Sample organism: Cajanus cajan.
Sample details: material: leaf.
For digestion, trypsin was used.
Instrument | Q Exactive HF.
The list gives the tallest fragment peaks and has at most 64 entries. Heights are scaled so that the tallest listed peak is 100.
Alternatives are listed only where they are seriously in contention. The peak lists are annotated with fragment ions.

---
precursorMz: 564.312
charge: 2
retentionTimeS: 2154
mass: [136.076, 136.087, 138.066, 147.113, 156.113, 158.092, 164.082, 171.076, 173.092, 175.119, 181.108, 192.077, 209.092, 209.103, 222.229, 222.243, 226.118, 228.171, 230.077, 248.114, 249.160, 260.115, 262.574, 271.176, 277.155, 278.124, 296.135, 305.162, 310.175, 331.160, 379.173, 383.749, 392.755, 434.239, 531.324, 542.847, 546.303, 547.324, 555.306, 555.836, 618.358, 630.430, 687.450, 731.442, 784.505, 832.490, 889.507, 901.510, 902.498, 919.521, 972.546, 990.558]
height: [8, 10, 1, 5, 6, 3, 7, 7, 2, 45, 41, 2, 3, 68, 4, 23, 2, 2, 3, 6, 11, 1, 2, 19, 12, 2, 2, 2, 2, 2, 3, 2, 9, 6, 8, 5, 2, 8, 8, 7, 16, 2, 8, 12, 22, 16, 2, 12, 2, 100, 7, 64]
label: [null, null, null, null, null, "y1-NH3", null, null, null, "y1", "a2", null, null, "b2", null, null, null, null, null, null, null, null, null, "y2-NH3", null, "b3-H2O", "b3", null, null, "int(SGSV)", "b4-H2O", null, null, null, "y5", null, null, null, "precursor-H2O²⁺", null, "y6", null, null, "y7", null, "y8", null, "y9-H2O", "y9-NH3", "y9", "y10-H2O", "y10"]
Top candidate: HASTLSGSVIR
Reliability: very high
Modifications: none; Formula: C47H82N16O16; Theoretical neutral mass: 1126.6095 Da; Intensity explained: 69%; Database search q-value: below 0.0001; Taxon: Cajanus cajan; Observed mass: 1126.609 Da; Residues whose order the peaks leave open: G7-I10